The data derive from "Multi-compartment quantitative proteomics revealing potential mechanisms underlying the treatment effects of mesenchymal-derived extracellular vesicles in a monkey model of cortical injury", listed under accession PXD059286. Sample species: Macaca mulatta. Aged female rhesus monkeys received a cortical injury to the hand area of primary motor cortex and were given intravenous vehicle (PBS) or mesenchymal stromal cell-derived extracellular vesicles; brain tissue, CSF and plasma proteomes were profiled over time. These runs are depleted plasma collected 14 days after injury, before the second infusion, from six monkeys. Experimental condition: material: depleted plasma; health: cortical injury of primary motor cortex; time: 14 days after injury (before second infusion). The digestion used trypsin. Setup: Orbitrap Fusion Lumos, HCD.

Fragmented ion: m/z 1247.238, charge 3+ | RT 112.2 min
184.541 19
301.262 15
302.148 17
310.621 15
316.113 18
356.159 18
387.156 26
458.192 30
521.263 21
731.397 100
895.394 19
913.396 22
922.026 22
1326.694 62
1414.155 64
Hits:
  ADEAAAQQQPGADDQGMAHSFTWPENAALPLSESAK - 0.60
Annotated peaks: 521.263 is y5, 731.397 is y7, 1326.694 is y13, 1414.155 is y27++, 316.113 is b3, 387.156 is b4, 458.192 is b5, 913.396 is b9, 895.394 is b9-H2O